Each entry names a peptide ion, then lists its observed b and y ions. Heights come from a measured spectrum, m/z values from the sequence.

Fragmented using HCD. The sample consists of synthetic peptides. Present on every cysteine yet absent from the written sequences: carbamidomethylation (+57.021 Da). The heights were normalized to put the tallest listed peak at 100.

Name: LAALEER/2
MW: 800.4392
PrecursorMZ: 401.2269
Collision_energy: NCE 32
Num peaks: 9
175.119 21 y1+
185.128 45 b2+
256.166 9 b3+
273.648 2 y4++
304.162 31 y2+
433.204 20 y3+
546.288 26 y4+
617.325 100 y5+
688.362 65 y6+

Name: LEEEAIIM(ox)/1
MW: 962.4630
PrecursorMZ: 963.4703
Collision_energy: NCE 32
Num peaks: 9
166.053 69 y1+
243.134 48 b2+
279.137 87 y2+
372.177 43 b3+
392.221 15 y3+
463.258 8 y4+
501.219 26 b4+
572.256 100 b5+
685.340 29 b6+

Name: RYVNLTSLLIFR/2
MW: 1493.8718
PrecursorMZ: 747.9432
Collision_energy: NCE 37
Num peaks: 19
175.119 100 y1+
320.172 8 b2+
322.187 15 y2+
419.240 6 b3+
435.271 10 y3+
533.283 10 b4+
548.355 7 y4+
646.367 5 b5+
661.440 3 y5+
834.447 25 b7+
849.519 25 y7+
947.531 51 b8+
962.603 18 y8+
1060.615 59 b9+
1076.646 28 y9+
1173.699 26 b10+
1175.715 32 y10+
1320.767 15 b11+
1338.778 44 y11+

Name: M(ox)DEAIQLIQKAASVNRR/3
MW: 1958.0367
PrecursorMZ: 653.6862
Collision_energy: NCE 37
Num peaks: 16
175.119 85 y1+
263.070 61 b2+
331.220 15 y2+
392.112 42 b3+
463.149 15 b4+
515.299 18 y9++
571.841 36 y10++
628.383 38 y11++
631.363 7 y5+
692.413 87 y12++
748.955 57 y13++
773.438 7 y7+
784.473 100 y14++
848.995 45 y15++
906.508 33 y16++
1142.675 7 y10+

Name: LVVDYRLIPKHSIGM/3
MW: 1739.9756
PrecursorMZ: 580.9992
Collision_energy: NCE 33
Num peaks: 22
150.058 14 y1+
207.080 7 y2+
213.160 33 b2+
312.228 1 b3+
320.164 2 y3+
385.205 4 y7++
407.196 2 y4+
498.289 7 y9++
544.255 15 y5+
576.340 2 y10++
657.871 58 y11++
672.350 2 y6+
711.417 6 b12++
715.385 18 y12++
746.420 3 b6+
764.919 100 y13++
769.403 29 y7+
796.470 2 b14++
814.453 26 y14++
859.504 13 b7+
972.588 5 b8+
995.571 2 y9+

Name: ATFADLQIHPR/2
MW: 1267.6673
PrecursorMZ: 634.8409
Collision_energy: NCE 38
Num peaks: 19
173.092 20 b2+
175.119 34 y1+
272.172 100 y2+
320.160 10 b3+
382.232 3 y6++
391.198 4 b4+
409.231 50 y3+
439.746 3 y7++
475.264 5 y8++
506.225 7 b5+
522.315 41 y4+
548.799 2 y9++
599.322 1 y10++
619.309 3 b6+
650.373 48 y5+
763.457 59 y6+
878.484 59 y7+
949.521 53 y8+
1096.590 26 y9+

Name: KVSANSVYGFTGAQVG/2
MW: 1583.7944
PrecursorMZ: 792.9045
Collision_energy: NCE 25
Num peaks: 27
175.108 32 y2+
228.171 8 b2+
303.166 32 y3+
315.203 6 b3+
374.203 5 y4+
386.240 8 b4+
431.225 11 y5+
500.283 9 b5+
527.272 9 b10++
532.273 57 y6+
577.796 22 b11++
587.315 11 b6+
606.306 41 b12++
641.825 70 b13++
679.341 9 y7+
686.383 72 b7+
705.854 100 b14++
736.362 15 y8+
755.388 100 b15++
849.446 66 b8+
899.426 28 y9+
906.468 24 b9+
1053.536 80 b10+
1154.584 53 b11+
1211.605 21 b12+
1282.643 56 b13+
1410.701 23 b14+

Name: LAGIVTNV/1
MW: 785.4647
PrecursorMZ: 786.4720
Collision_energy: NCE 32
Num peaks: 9
185.128 17 b2+
232.129 30 y2+
242.150 100 b3+
333.177 20 y3+
355.234 64 b4+
432.245 11 y4+
454.302 16 b5+
555.350 5 b6+
669.393 4 b7+

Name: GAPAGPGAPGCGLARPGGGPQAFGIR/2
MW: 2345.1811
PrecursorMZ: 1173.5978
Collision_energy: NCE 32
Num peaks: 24
129.066 2 b2+
175.119 77 y1+
226.119 27 b3+
297.156 4 b4+
345.224 8 y3+
354.177 21 b5+
451.230 34 b6+
492.293 12 y4+
508.251 12 b7+
563.330 9 y5+
579.289 59 b8+
727.405 17 y15++
788.441 15 y7+
845.463 8 y8+
884.457 44 y18++
893.393 7 b11+
919.976 14 y19++
997.013 23 y21++
1025.524 26 y22++
1056.558 100 y11+
1109.569 51 y24++
1134.536 9 b14+
1145.087 9 y25++
1290.637 33 b15+

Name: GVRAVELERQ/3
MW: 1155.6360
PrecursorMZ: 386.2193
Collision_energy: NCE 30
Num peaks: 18
147.076 14 y1+
157.097 4 b2+
192.621 2 b4++
242.156 3 b5++
273.156 7 y4++
303.178 35 y2+
306.677 2 b6++
313.198 25 b3+
384.235 34 b4+
427.740 4 b8++
432.220 100 y3+
483.304 52 b5+
500.780 18 y8++
505.791 5 b9++
545.304 96 y4+
612.346 66 b6+
674.347 35 y5+
725.430 3 b7+

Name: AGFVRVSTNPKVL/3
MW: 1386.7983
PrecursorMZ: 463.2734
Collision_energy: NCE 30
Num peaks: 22
129.066 57 b2+
132.102 21 y1+
228.663 20 y4++
231.170 30 y2+
266.156 4 b5++
276.134 23 b3+
315.690 2 b6++
359.206 3 b7++
359.265 14 y3+
456.318 100 y4+
507.309 25 y9++
531.304 20 b5+
556.843 57 y10++
570.361 17 y5+
628.859 9 b12++
630.372 58 b6+
658.888 95 y12++
671.409 8 y6+
717.404 15 b7+
758.441 5 y7+
818.452 16 b8+
932.495 21 b9+

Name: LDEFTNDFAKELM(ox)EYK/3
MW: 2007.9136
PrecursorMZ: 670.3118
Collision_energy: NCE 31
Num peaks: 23
147.113 20 y1+
229.118 100 b2+
310.176 44 y2+
358.161 24 b3+
439.219 10 y3+
478.742 3 y7++
514.260 3 y8++
586.254 13 y4+
587.794 12 y9++
645.308 9 y10++
699.338 14 y5+
702.329 23 y11++
712.341 5 b12++
752.853 64 y12++
826.387 48 y13++
828.381 25 y6+
890.909 56 y14++
948.422 52 y15++
956.476 19 y7+
1027.513 23 y8+
1174.581 12 y9+
1289.608 8 y10+
1403.651 5 y11+